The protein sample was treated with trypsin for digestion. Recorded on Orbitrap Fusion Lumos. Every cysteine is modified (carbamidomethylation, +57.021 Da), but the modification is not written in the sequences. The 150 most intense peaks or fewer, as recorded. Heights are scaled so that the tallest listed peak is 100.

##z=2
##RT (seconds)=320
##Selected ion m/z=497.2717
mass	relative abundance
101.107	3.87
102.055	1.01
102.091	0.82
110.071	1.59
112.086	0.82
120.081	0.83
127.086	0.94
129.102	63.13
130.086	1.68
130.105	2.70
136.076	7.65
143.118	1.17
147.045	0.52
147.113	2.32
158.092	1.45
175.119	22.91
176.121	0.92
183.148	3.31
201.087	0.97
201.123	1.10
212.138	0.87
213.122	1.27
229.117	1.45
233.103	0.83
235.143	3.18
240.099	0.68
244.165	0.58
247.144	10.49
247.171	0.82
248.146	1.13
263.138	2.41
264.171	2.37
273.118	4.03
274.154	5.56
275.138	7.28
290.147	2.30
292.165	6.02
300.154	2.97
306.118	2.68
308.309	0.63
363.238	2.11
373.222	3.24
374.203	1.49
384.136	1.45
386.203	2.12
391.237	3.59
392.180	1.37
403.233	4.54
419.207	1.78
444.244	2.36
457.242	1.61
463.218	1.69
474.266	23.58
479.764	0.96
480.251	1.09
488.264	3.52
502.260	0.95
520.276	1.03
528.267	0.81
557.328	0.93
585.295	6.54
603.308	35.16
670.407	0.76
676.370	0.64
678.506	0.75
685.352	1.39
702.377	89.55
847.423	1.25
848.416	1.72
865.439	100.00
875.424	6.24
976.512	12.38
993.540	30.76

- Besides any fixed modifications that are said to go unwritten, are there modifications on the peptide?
  No modification to report.

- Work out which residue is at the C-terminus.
  Arginine, R.

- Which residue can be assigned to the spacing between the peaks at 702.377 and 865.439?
  The distance between the peaks is 163.062, which fits the residue mass of tyrosine (Y), 163.063.

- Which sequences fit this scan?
  1) KYVEALDR - confident

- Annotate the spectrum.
  101.107  a1
102.055  imm E
112.086  imm R-NH3
136.076  imm Y
158.092  y1-NH3
175.119  y1
176.121  y1 13C
201.087  int. EA
201.123  int. VE-CO
229.117  int. VE
235.143  int. YV-CO
263.138  int. YV
264.171  a2
273.118  y2-NH3
274.154  b2-H2O
275.138  b2-NH3
290.147  y2
292.165  b2
300.154  int. VEA
363.238  a3
373.222  b3-H2O
374.203  b3-NH3
386.203  y3-NH3
391.237  b3
392.180  int. YVE
403.233  y3
457.242  y4-NH3
463.218  int. YVEA
474.266  y4
488.264  prec-H2O 2+
502.260  b4-H2O
520.276  b4
585.295  y5-H2O
603.308  y5
685.352  y6-NH3
702.377  y6
847.423  y7-H2O
848.416  y7-NH3
865.439  y7
993.540  prec

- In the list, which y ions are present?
  y1, y2, y3, y4, y5, y6 and y7.